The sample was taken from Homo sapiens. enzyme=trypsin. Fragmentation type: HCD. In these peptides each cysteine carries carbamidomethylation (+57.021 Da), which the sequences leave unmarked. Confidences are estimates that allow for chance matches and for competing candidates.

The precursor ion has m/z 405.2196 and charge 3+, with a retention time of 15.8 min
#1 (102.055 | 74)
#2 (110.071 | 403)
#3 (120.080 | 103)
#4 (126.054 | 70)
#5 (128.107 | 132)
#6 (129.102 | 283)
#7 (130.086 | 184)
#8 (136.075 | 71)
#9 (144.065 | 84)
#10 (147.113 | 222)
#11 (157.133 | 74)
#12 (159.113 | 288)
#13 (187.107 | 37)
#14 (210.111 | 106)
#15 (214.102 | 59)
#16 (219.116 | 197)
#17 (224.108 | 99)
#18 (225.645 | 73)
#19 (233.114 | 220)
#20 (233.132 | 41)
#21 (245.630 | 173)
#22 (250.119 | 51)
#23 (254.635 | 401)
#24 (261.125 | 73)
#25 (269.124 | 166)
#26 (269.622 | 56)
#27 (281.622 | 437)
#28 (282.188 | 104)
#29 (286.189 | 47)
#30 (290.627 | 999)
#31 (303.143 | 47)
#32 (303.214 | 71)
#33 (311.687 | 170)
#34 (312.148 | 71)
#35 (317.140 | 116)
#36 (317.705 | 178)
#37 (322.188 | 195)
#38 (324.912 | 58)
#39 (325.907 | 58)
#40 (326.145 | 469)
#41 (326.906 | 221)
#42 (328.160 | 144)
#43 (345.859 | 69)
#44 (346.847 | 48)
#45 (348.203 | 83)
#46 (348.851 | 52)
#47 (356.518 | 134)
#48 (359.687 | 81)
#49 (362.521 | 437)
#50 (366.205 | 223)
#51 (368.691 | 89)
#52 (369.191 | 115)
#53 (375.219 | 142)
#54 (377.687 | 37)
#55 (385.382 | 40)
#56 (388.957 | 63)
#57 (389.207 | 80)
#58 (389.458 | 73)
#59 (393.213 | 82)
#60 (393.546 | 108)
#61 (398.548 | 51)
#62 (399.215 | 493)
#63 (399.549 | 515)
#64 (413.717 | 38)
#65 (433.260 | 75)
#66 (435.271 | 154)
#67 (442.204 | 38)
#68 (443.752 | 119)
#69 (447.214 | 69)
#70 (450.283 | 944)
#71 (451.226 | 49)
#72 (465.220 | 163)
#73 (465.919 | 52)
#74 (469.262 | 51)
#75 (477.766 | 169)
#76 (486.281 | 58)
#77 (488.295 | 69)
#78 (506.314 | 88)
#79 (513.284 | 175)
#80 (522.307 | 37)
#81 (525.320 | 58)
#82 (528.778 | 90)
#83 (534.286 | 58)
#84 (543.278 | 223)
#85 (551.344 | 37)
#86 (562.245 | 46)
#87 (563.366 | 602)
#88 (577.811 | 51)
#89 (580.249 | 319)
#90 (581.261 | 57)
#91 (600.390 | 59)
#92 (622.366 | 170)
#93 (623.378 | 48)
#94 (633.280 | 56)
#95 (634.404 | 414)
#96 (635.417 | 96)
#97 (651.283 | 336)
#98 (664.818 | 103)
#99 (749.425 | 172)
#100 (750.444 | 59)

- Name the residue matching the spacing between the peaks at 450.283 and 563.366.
  Taking the difference yields 113.083, in agreement with leucine or isoleucine (L/I), residue mass 113.084.

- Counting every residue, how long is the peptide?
  Length: 9 residues.

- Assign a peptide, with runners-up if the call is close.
  (ac)-ERHDAIFRK [99%]

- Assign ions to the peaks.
  147.113 y1, 303.214 y2, 450.283 y3, 225.645 y3 2+, 563.366 y4, 282.188 y4 2+, 634.404 y5, 317.705 y5 2+, 749.425 y6, 375.219 y6 2+, 443.752 y7 2+, 348.203 y8 3+, 328.160 b2, 465.220 b3, 233.114 b3 2+, 580.249 b4, 290.627 b4 2+, 651.283 b5, 326.145 b5 2+, 129.102 y1-H2O, 130.086 y1-NH3, 286.189 y2-NH3, 433.260 y3-NH3, 513.284 y8-NH3 2+, 447.214 b3-H2O, 224.108 b3-H2O 2+, 281.622 b4-H2O 2+, 633.280 b5-H2O, 317.140 b5-H2O 2+, 144.065 a1, 399.215 precursor-H2O 3+, 488.295 internal-AIFR, 102.055 imm. E, 110.071 imm. H, 120.080 imm. F, 399.549 precursor-H2O 3+ M+1